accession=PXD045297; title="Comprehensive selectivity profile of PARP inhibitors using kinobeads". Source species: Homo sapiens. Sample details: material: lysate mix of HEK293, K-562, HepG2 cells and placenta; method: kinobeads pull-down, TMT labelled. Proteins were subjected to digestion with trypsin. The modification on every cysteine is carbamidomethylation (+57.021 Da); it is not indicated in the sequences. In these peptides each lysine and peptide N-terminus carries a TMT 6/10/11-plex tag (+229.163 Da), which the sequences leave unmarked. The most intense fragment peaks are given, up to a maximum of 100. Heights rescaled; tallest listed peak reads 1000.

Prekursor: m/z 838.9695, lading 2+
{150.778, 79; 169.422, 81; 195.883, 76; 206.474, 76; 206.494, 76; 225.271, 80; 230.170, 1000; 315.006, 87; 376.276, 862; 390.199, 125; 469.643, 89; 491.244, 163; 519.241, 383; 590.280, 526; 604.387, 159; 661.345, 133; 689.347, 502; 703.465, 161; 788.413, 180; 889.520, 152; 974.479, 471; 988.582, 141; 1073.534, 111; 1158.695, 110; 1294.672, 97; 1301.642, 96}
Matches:
- CEAVVADVLDK | 99%
Calculated mass: 1675.9221 Da
Explained intensity: 85%
Bond coverage: 8 of 10
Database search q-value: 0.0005
Protein: Peroxisomal multifunctional enzyme type 2 (HSD17B4, P51659)
Protein positions: 425-435
Organism: Homo sapiens
Precursor neutral mass: 1675.924 Da
Peak identities: cleaved tag at 230.17 | y1 at 376.28 | b1 at 390.20 | a2 at 491.24 | b2 at 519.24 | b3 at 590.28 | y3 at 604.39 | b4 at 689.35 | y4 at 703.47 | b5 at 788.41 | y6 at 889.52 | b7 at 974.48 | y7 at 988.58 | b8 at 1073.53 | y9 at 1158.70 | b10 at 1301.64